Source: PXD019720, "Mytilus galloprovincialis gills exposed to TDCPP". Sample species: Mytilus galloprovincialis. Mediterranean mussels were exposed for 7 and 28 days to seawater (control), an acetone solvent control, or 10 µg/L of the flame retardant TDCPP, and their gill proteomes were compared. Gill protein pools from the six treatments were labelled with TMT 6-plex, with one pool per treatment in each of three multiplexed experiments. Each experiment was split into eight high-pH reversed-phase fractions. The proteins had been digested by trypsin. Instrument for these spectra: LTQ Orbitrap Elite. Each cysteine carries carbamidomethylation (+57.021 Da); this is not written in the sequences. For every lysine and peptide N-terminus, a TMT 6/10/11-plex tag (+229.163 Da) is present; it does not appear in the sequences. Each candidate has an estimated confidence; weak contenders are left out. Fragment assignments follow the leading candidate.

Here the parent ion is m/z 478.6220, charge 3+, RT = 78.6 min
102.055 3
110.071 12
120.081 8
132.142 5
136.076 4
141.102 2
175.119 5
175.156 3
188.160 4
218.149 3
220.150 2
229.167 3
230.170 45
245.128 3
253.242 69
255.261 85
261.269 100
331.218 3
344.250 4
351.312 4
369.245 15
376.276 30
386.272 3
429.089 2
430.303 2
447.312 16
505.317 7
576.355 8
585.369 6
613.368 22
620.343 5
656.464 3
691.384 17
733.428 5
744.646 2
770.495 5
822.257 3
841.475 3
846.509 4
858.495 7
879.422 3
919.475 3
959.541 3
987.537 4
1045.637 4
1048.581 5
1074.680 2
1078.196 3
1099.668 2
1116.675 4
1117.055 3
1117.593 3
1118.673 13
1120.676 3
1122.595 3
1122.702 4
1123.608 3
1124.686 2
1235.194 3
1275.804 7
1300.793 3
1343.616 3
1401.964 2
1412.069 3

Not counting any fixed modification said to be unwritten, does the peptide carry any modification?
Nope.

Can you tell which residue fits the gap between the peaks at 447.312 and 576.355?
The gap equals 129.043 and corresponds to glutamate (E), which has a residue mass of 129.043.

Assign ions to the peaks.
376.276 y1 +K, 447.312 y2 +A, 576.355 y3 +E, 691.384 y4 +D, 1048.581 y7 +PFI, 386.272 b1 +R, 858.495 b5, 987.537 b6 +E, 613.368 b3-17, 841.475 b5-17, 102.055 E immonium, 120.081 F immonium, 230.170 tag ion

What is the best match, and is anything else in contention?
{"RPFIDEAK": "very high, 99%"}